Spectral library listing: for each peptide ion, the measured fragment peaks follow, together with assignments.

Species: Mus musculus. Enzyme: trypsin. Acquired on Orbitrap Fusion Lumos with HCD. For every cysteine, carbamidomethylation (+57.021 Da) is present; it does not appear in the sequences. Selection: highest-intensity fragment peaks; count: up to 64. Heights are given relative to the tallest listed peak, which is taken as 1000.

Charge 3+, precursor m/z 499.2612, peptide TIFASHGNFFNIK
129.102; 56 = y1-H2O+ | 130.086; 44 = y1-NH3+ | 142.123; 37 | 143.118; 30 |
147.113; 87 = y1+ | 169.134; 16 | 187.144; 1000 = a2+ | 191.118; 49 = internal-FA-CO |
197.104; 19 = internal-SH-CO | 215.139; 89 = b2+ | 219.113; 39 = internal-FA | 225.098; 46 = internal-SH |
233.165; 26 | 260.197; 50 = y2+ | 261.160; 20 = y4++ | 262.119; 17 = internal-NF |
283.141; 12 | 301.152; 25 | 316.166; 13 | 357.213; 16 = y3-NH3+ |
374.240; 35 = y3+ | 382.210; 15 | 397.199; 15 | 400.219; 28 |
414.271; 34 | 415.209; 38 | 425.193; 13 | 440.710; 20 |
443.205; 25 = internal-FASH | 471.293; 63 | 481.278; 13 | 488.754; 175 = y8++ |
505.747; 18 | 511.729; 19 | 514.754; 21 | 521.309; 27 = y4+ |
523.263; 19 = y9-H2O++ | 532.270; 146 = y9++ | 559.281; 12 = y10-NH3++ | 567.787; 106 = y10++ |
570.265; 17 | 614.268; 28 | 632.314; 29 = y11-H2O++ | 632.815; 38 = y11-NH3++ |
641.320; 325 = y11++ | 641.451; 14 | 648.381; 21 | 668.376; 20 = y5+ |
693.337; 11 | 697.865; 16 = y12++ | 717.311; 16 | 722.417; 20 |
761.336; 48 | 782.417; 27 = y6+ | 804.343; 15 | 830.393; 12 |
839.436; 175 = y7+ | 875.375; 16 | 908.407; 36 | 976.500; 37 = y8+ |
977.489; 25 | 1022.442; 83 | 1063.524; 42 = y9+ | 1135.540; 29
Chance of being right: 99%

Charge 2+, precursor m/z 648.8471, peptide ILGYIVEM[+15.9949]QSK
118.943; 41 | 120.081; 65 | 129.102; 257 = y1-H2O+ | 130.086; 57 = y1-NH3+ |
136.076; 228 = immonium Y | 147.113; 101 = y1+ | 171.112; 51 = internal-LG | 178.134; 55 |
178.286; 49 | 185.164; 70 = internal-IV-CO | 193.097; 74 = internal-GY-CO | 199.180; 956 = a2+ |
213.160; 47 = internal-IV | 221.092; 63 = internal-GY | 223.155; 452 | 227.176; 491 = b2+ |
249.160; 68 = internal-YI-CO | 251.150; 316 | 261.157; 57 | 277.153; 42 = internal-YI |
284.197; 367 = b3+ | 334.177; 277 = internal-LGY | 345.177; 53 = y3-NH3+ | 362.203; 73 = y3+ |
370.151; 107 | 380.209; 163 | 388.162; 503 | 398.219; 55 |
419.265; 303 = a4+ | 433.242; 56 = internal-GYIV | 439.199; 57 | 445.239; 104 = y4-CH4SO+ |
447.260; 181 = b4+ | 501.244; 156 | 509.239; 234 = y4+ | 532.349; 55 |
574.284; 82 = y5-CH4SO+ | 580.281; 46 | 614.325; 46 | 616.828; 53 |
617.320; 68 | 620.314; 48 | 638.283; 363 = y5+ | 673.354; 240 = y6-CH4SO+ |
689.351; 71 | 690.345; 60 | 737.241; 46 | 737.352; 743 = y6+ |
786.439; 251 = y7-CH4SO+ | 837.390; 50 | 850.437; 567 = y7+ | 899.436; 54 |
907.434; 62 | 949.497; 52 = y8-CH4SO+ | 982.501; 179 | 1006.525; 543 = y9-CH4SO+ |
1013.499; 129 = y8+ | 1046.499; 164 | 1052.500; 58 = y9-H2O+ | 1070.522; 1000 = y9+ |
1119.604; 71 = y10-CH4SO+ | 1159.585; 48 | 1183.607; 130 = y10+ | 1184.597; 153
Chance of being right: 99%

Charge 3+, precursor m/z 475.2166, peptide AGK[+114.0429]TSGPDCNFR
127.050; 157 | 129.102; 311 | 145.061; 150 | 147.112; 117 |
173.055; 136 | 175.118; 202 = y1+ | 187.143; 208 | 254.157; 106 |
322.189; 141 = y2+ | 371.205; 117 = b3+ | 404.213; 141 | 404.674; 287 = y6++ |
421.392; 169 | 436.232; 190 = y3+ | 437.921; 131 | 439.404; 138 |
439.546; 287 | 439.690; 324 | 439.978; 154 | 445.984; 156 |
446.128; 243 | 446.271; 164 | 457.254; 146 | 466.221; 100 |
596.262; 385 = y4+ | 598.278; 111 | 599.819; 144 | 605.848; 154 |
606.349; 197 | 616.302; 218 = b6+ | 628.336; 163 | 656.852; 1000 |
711.287; 612 = y5+ | 755.248; 525 | 808.346; 172 = y6+ | 854.308; 342 |
865.360; 208 = y7+ | 952.393; 161 = y8+ | 967.531; 179 | 1053.444; 191 = y9+
Chance of being right: 99%

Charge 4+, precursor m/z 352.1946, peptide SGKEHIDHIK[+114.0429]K
129.102; 1000 = y1-H2O+ | 130.086; 166 = y1-NH3+ | 141.102; 259 | 147.112; 177 = y1+ |
175.118; 92 | 186.124; 177 | 214.118; 123 | 221.103; 91 |
223.157; 135 | 232.003; 107 | 249.099; 163 | 251.149; 108 |
253.092; 123 | 256.134; 98 | 267.108; 210 | 276.030; 152 |
291.689; 189 | 292.815; 102 | 314.219; 102 | 332.229; 531 |
337.938; 146 | 338.188; 135 | 345.631; 100 | 345.775; 137 |
345.917; 161 | 349.202; 85 | 357.703; 211 | 366.176; 226 |
372.544; 102 | 379.718; 117 | 384.188; 173 = b7++ | 389.251; 238 = y2+ |
395.204; 105 | 395.559; 135 | 395.725; 216 | 395.894; 227 |
396.558; 146 | 415.235; 94 | 421.238; 339 = y9+++ | 424.231; 98 |
437.646; 89 | 437.844; 110 | 438.718; 140 | 443.248; 90 |
445.315; 257 | 446.247; 174 | 446.449; 114 | 451.657; 103 |
451.852; 152 | 452.229; 112 | 452.717; 147 = b8++ | 465.660; 123 |
465.855; 96 | 474.273; 151 | 511.265; 125 | 529.792; 220 |
538.795; 185 | 539.267; 181 | 546.293; 120 | 546.540; 87 |
582.373; 167 | 652.337; 85 = b6+ | 697.399; 184 | 767.369; 115 = b7+
Chance of being right: 99%

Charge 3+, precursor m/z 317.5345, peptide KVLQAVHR
101.071; 125 = immonium Q | 110.071; 415 = immonium H | 120.081; 182 | 129.102; 633 |
130.086; 197 | 131.118; 113 | 143.118; 134 | 147.113; 287 |
156.077; 118 | 156.592; 201 = y2++ | 158.092; 155 = y1-NH3+ | 160.001; 222 |
161.997; 319 | 175.118; 902 = y1+ | 183.149; 242 | 185.164; 295 |
197.165; 127 | 197.996; 169 | 200.013; 123 | 204.007; 126 |
214.028; 167 | 216.007; 375 | 226.028; 142 | 241.038; 159 |
242.149; 149 = internal-LQ | 244.039; 164 | 269.913; 145 | 287.925; 235 |
295.151; 241 = y2-NH3+ | 297.162; 225 = y5-NH3++ | 312.177; 1000 = y2+ | 324.227; 170 = b3-NH3+ |
341.255; 158 = b3+ | 358.281; 168 | 411.246; 412 = y3+ | 452.284; 160 = b4-NH3+ |
482.282; 818 = y4+ | 593.313; 373 = y5-NH3+ | 610.341; 551 = y5+ | 723.419; 160 = y6+
Chance of being right: 99%